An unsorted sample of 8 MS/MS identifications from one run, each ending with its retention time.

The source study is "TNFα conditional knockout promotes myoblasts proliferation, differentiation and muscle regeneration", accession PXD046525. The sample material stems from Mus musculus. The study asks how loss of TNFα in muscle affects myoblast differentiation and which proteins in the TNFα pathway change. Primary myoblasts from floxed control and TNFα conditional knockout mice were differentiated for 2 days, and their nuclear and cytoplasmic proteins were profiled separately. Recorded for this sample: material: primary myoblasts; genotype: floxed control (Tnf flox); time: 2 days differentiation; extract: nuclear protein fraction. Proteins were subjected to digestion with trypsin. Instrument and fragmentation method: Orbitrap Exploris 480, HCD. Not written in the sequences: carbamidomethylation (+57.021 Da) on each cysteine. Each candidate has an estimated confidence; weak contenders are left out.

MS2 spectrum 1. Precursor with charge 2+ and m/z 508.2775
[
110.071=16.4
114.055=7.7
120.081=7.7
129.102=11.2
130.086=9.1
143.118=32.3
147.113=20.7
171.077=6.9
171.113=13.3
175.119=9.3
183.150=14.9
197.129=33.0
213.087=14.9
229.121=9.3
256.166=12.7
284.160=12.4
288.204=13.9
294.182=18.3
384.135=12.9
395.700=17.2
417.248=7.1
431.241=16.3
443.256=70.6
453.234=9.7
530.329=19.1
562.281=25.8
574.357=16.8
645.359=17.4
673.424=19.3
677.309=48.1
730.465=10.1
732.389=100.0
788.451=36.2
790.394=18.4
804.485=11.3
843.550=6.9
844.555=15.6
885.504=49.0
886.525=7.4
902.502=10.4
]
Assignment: (ac)-AGLSDLELR
P(correct): 99%
Ions assigned: 732.39 (y6); 530.33 (y4); 645.36 (y5); 288.20 (y2); 256.17 (a3); 284.16 (b3); 902.50 (y8); 175.12 (y1); 114.06 (b1); 417.25 (y3); 171.08 (b2)
Retention time: 68.2 min

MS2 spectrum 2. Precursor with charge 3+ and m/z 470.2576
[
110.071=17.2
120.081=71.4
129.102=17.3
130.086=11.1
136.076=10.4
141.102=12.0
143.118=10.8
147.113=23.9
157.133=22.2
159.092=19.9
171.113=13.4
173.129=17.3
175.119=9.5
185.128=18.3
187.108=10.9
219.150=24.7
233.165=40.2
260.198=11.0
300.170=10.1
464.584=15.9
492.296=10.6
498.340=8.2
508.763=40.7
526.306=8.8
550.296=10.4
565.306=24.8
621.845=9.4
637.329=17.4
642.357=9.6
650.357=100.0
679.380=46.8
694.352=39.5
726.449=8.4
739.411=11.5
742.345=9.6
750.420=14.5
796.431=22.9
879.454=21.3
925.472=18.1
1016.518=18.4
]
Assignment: LALWEGPSSAHLK
P(correct): 99%
Ions assigned: 147.11 (y1); 796.43 (y8); 157.13 (a2); 159.09 (immonium W); 185.13 (b2); 925.47 (y9); 129.10 (y1-H2O); 110.07 (immonium H); 464.58 (p-NH3+++); 739.41 (y7); 130.09 (y1-NH3); 260.20 (y2); 642.36 (y6)
Retention time: 48.9 min

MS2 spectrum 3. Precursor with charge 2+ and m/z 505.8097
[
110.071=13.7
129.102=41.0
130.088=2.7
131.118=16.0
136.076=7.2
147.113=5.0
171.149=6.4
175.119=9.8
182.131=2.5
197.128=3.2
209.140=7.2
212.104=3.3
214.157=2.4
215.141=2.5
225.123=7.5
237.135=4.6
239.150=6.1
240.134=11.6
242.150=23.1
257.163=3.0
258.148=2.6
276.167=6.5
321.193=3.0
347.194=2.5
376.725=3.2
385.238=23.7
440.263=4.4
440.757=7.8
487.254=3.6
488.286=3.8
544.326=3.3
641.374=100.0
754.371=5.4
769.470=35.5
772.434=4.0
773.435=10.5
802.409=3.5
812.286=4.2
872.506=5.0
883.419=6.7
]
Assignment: LQKPNAAIR
P(correct): 98%
Ions assigned: 641.37 (y6); 769.47 (y7); 385.24 (y7++); 242.15 (b2); 175.12 (y1); 440.76 (y8-NH3++); 225.12 (b2-NH3); 544.33 (y5); 212.10 (PN internal); 376.73 (y7-NH3++); 257.16 (QK internal); 321.19 (y6++); 214.16 (a2)
Retention time: 11.3 min

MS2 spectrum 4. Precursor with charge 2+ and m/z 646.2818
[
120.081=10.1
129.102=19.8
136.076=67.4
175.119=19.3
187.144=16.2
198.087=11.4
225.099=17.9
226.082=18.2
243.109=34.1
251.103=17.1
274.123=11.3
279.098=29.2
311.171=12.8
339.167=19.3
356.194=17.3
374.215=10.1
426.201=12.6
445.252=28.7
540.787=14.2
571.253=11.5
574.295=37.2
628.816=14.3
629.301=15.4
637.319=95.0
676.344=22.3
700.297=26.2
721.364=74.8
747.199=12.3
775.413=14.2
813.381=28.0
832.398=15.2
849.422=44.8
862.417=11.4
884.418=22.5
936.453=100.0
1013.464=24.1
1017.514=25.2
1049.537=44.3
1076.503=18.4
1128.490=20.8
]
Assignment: YDEAIECYTK
P(correct): 99%
Ions assigned: 136.08 (immonium Y); 279.10 (b2); 813.38 (y6); 700.30 (y5); 1013.46 (y8); 884.42 (y7); 1128.49 (y9); 129.10 (y1-H2O); 251.10 (a2); 571.25 (y4)
Retention time: 26.7 min

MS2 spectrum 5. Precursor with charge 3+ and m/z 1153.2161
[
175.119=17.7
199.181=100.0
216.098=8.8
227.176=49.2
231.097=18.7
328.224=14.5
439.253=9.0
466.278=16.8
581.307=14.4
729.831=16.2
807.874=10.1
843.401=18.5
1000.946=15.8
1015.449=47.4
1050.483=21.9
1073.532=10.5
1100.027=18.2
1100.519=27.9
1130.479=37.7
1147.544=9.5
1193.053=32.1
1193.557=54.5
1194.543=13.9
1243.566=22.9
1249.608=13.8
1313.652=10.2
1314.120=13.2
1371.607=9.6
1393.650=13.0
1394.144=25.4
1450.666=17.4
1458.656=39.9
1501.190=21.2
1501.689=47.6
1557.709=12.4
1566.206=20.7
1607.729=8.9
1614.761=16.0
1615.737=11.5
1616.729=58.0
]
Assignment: LITETNCQLWVVEEQGVSQIDGDFDDYKR
P(correct): 99%
Ions assigned: 199.18 (a2); 1193.56 (y20++ isotope); 227.18 (b2); 1501.69 (y25++ isotope); 1015.45 (y8); 1458.66 (y12); 1130.48 (y9); 1193.05 (y20++); 1394.14 (y23++ isotope); 1243.57 (y10); 1050.48 (y18++); 1501.19 (y25++); 231.10 (TE internal); 843.40 (y6); 1100.03 (y19++); 175.12 (y1); 1450.67 (y24++); 466.28 (y3); 729.83 (y12++); 1614.76 (y14); 1000.95 (y17++); 328.22 (b3); 581.31 (y4); 1249.61 (y21++); 1393.65 (y23++); 1557.71 (y13); 1073.53 (b9); 807.87 (y14++); 1371.61 (y11); 1147.54 (p-NH3+++); 439.25 (b4-H2O); 1607.73 (y27-NH3++); 216.10 (TN internal)
Retention time: 80.7 min

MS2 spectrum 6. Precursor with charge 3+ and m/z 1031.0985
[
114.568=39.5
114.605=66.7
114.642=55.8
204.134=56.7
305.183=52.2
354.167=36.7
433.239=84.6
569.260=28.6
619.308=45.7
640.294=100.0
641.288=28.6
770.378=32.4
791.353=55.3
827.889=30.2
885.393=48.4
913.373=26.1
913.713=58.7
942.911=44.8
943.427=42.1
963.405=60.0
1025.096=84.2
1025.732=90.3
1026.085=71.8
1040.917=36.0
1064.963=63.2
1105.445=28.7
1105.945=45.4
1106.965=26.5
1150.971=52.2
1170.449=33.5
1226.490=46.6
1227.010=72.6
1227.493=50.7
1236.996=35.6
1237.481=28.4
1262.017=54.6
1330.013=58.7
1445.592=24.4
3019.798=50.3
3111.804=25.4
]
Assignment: (pyro)-QLESQALEEKERDDDDEDGDGDADGATGK
P(correct): 99%
Ions assigned: 640.29 (b6); 433.24 (y5); 1025.10 (p-H2O+++); 1064.96 (b18++); 963.41 (y11); 913.71 (y26+++ isotope); 1330.01 (b24++); 204.13 (y2); 791.35 (y9); 1262.02 (y24++); 305.18 (y3); 1150.97 (b20++); 885.39 (b15++); 1226.49 (y23++); 619.31 (y7); 1105.95 (y21++ isotope); 942.91 (b16++); 354.17 (b3); 1040.92 (y20++); 1237.00 (b22++); 770.38 (b13++); 827.89 (b14++); 1105.45 (y21++); 569.26 (b5); 913.37 (y26+++)
Retention time: 30.0 min

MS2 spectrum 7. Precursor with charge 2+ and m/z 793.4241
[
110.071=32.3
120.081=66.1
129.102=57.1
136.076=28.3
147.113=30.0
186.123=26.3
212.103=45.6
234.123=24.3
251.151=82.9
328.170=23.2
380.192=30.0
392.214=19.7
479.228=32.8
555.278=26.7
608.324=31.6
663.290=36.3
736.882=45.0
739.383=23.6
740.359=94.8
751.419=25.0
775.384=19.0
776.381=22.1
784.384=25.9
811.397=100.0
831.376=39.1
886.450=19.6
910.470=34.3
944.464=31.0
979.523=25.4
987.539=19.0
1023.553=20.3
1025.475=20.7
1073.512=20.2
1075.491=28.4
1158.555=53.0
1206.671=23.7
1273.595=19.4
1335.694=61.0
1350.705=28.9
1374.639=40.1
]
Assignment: LHEQVLDFGLTWK
P(correct): 99%
Ions assigned: 251.15 (b2); 120.08 (immonium F); 1335.69 (y11); 129.10 (y1-H2O); 736.88 (y12++); 110.07 (immonium H); 147.11 (y1); 380.19 (b3); 979.52 (y8); 751.42 (y6)
Another precursor seems to contribute: FGSFHSPALEDADFDGKPMVLVAGQYSTGK [z=4] - 392.21 (y4); 555.28 (y5); 663.29 (b6); 740.36 (y7); 811.40 (y8); 831.38 (b8); 910.47 (y9); 944.46 (b9); 1023.55 (y10); 1073.51 (b10); 1350.71 (y13)
Retention time: 73.1 min

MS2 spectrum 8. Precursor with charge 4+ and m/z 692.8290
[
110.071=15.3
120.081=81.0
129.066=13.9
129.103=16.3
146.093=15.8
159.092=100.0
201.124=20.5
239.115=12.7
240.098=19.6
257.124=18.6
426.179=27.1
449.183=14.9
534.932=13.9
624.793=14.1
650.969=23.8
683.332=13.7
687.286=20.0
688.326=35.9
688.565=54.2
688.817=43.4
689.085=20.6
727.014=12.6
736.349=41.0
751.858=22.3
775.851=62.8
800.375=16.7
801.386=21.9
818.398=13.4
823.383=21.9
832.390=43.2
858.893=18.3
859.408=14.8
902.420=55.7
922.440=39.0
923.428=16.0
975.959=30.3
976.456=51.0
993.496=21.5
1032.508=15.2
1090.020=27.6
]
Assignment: QQWFDLFSDVHAVCLWDDKGSSK
P(correct): 99%
Ions assigned: 159.09 (immonium W); 120.08 (immonium F); 902.42 (y16++); 688.57 (p-NH3++++); 976.46 (y17++ isotope); 688.82 (p-NH3++++ isotope); 736.35 (y7); 922.44 (y8); 688.33 (p-H2O++++); 975.96 (y17++); 1090.02 (y19++); 426.18 (b3-NH3); 650.97 (y17+++); 751.86 (y13++); 801.39 (y14++); 687.29 (b5-H2O); 240.10 (b2-NH3); 257.12 (b2); 858.89 (y15++); 800.38 (b6-H2O); 129.10 (y1-H2O); 923.43 (p+++); 110.07 (immonium H); 1032.51 (y18++); 449.18 (WFD internal); 683.33 (y12++); 818.40 (b6); 239.12 (b2-H2O); 727.01 (y19+++)
Retention time: 84.8 min